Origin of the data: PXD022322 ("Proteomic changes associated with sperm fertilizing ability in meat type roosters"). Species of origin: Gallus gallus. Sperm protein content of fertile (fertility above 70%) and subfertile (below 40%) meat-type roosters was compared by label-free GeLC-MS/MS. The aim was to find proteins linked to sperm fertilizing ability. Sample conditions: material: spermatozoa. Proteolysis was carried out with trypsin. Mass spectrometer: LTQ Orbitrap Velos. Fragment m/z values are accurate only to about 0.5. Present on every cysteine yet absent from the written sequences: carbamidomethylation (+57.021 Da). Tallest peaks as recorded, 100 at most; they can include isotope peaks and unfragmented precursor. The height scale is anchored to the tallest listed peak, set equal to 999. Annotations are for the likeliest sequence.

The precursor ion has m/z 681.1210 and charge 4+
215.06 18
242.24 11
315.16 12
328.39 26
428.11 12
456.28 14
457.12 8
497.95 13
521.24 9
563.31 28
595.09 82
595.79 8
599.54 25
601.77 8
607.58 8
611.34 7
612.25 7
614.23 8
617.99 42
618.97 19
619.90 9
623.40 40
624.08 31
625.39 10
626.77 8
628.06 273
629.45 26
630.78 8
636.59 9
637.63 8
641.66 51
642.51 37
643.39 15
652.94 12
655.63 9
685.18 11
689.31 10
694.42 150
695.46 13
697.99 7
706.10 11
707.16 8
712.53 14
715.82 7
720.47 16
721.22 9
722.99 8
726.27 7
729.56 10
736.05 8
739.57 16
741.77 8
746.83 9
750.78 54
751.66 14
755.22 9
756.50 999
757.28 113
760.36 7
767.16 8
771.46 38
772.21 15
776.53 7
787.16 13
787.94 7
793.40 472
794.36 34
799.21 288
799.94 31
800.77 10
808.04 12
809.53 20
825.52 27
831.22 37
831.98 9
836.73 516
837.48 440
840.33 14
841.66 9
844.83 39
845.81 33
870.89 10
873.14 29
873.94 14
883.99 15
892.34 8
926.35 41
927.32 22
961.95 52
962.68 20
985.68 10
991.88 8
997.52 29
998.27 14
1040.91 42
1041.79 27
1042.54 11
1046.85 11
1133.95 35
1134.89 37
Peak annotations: 694.42: y19 3+ | 756.50: y20 3+ | 799.21: y21 3+ | 836.73: y22 3+ | 837.48: y7-NH3 | 628.06: y5 or y11 2+
Proposed peptide: DVLQWSAAYFTALSKGELLPVKER 99%
Chemical formula: C126H197N31O36
Error: +0.4 ppm
Bond coverage: 4 of 23
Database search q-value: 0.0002
Source protein: Ropporin-1-like protein (ROPN1L, A0A8V0X6B1)
Position in protein: 58-81
Order taken from the database: D1-V2, S6-R24